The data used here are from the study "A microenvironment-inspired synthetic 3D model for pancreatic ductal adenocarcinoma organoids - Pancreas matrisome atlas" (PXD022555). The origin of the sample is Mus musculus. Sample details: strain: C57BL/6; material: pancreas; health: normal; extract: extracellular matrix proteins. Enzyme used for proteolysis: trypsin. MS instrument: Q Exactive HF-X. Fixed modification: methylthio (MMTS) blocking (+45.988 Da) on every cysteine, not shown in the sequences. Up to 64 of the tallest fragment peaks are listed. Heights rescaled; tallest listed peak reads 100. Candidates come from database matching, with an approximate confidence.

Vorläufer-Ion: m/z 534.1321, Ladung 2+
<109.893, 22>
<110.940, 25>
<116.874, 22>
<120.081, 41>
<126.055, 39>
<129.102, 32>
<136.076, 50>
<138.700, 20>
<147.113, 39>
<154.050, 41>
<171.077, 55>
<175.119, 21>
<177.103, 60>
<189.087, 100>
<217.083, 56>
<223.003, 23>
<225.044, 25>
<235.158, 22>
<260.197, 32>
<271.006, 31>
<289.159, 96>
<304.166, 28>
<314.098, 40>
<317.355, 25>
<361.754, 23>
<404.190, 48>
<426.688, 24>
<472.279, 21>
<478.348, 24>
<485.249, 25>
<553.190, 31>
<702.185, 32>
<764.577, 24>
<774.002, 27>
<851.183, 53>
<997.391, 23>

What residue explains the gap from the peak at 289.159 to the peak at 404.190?
A difference of 115.031 is observed; it matches aspartate (D), residue mass 115.027.

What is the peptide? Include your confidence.
* SECCCDGGR 0.99

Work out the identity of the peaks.
mz,ion
189.087,a2
289.159,y3
217.083,b2
851.183,y7
404.190,y4
702.185,y6
553.190,y5
175.119,y1

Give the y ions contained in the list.
y1, y3, y4, y5, y6 and y7.